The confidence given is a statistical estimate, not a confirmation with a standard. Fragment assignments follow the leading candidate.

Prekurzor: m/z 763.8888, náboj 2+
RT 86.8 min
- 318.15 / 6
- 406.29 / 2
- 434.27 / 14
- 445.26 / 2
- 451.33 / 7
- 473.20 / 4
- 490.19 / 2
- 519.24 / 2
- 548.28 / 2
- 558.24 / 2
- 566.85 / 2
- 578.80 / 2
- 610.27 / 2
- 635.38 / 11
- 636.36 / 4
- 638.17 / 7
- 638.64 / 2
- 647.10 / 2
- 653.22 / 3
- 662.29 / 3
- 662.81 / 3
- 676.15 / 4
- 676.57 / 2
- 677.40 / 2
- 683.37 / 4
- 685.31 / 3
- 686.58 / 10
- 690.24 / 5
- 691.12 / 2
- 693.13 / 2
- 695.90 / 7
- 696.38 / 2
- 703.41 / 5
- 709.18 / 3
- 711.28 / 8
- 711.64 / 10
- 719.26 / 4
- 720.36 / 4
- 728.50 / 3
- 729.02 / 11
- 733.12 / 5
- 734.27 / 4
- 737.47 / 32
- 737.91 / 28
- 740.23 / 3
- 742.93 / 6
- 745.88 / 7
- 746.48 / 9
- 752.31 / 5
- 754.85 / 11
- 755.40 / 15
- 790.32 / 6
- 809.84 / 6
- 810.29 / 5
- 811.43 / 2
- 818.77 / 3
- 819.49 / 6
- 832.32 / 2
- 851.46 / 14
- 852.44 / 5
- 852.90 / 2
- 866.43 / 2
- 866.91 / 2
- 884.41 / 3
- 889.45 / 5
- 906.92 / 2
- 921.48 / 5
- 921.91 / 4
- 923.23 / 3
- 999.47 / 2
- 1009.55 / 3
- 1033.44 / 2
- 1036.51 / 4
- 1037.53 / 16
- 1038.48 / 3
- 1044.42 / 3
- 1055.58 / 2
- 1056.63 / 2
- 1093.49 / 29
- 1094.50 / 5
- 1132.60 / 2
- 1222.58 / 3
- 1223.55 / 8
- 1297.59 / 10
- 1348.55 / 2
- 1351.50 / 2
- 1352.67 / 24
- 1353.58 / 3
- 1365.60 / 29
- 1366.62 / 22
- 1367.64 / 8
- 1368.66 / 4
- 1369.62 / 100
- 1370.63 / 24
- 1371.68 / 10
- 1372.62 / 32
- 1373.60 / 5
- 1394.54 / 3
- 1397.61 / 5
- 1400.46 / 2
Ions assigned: y(3) +WER = 490.19 | y(5) +NW = 790.32 | y(6) +V = 889.45 | y(6)²⁺ = 445.26 | y(7) +F = 1036.51 | y(8) +G = 1093.49 | b(1) +(tmtpro)-E = 434.27 | b(4) +GFV = 737.47 | b(5) +N = 851.46 | b(6) +W = 1037.53 | b(7) +W = 1223.55 | b(8) +E = 1352.67 | a(1) = 406.29 | a(3) = 610.27 | a(6) = 1009.55 | p-H2O²⁺ = 754.85 | b(5) 13C = 852.44 | b(6) 13C = 1038.48 | y(8) 13C = 1094.50 | b(8) 13C = 1353.58
First choice: (tmtpro)-EGFVNWWER 0.99
Modified residues: a TMTpro tag on the N-terminus
Calculated monoisotopic mass: 1525.7639 Da
Mass error: -0.5 ppm
Matched intensity: 25%
Cleavages seen: 8 of 8
Source protein: Ferritin-like domain-containing protein (KY5_6707c, A0A291QJV9)
Location: 238-246
Observed mass: 1525.763 Da

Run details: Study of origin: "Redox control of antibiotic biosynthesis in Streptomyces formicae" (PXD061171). The sample material stems from Streptomyces formicae. Conditions of this sample: material: whole-cell biomass; medium: SFM agar; time: 5 days growth. The peptides come from proteins digested with trypsin. Instrument and fragmentation method: Orbitrap Eclipse, CID. Fragment masses are of low resolution, good to about 0.5 m/z.